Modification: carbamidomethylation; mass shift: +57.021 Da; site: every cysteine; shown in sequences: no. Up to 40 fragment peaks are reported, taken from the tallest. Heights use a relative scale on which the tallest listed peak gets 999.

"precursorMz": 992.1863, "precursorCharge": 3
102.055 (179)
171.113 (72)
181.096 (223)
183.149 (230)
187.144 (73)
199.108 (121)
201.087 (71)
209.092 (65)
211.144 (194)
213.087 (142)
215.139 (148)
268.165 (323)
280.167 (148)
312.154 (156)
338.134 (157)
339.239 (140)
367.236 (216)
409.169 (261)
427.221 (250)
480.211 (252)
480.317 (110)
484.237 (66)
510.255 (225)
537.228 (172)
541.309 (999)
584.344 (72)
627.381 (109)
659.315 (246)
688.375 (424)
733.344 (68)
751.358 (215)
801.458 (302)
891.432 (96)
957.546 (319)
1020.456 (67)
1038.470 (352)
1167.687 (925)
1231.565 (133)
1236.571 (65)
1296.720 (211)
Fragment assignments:
y5: 541.309
y6 +F: 688.375
y7 +L: 801.458
y9 +GV: 957.546
y11 +PL: 1167.687
y11^2: 584.344
y12 +E: 1296.720
b8: 751.358
b11 +GTE: 1038.470
b13 +PT: 1236.571
y4-NH3: 427.221
b2-H2O: 209.092
b3-H2O: 338.134
b4-H2O: 409.169
b5-H2O: 480.211
b6-H2O: 537.228
b8-H2O: 733.344
b11-H2O: 1020.456
a1: 102.055
a2: 199.108
LG internal: 171.113
PL-CO internal: 183.149
TL-CO internal: 187.144
EA internal: 201.087
PL internal: 211.144
TL internal: 215.139
PLG internal: 268.165
PLGV internal: 367.236
PLGVL internal: 480.317
PVGTE internal: 484.237
PLGVLF internal: 627.381
Suggested sequence: EPEAAGPVGTEPTVETLEPLGVLFPSTTK[Label:13C(6)15N(2)]
How sure: 90%
Other possibilities: none in contention
Theoretical neutral mass: 2973.5314 Da; Error: +1.9 ppm; Bond coverage: 9 of 28; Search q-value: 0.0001; Protein match: DNA-directed RNA polymerase I subunit RPA34 (POLR1G, O15446); Protein positions: 223-251; Protein's organism: Homo sapiens

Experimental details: The sample was taken from Homo sapiens. Sample details: strain: HEK293T; material: nuclear extract pull-down; extract: mononucleosome pull-down, in-gel digest; bait: H2AK119ub1 mononucleosome and unmodified H2A mononucleosome mixed. Digested with trypsin. Instrument used: Q Exactive. Fragmentation used: HCD.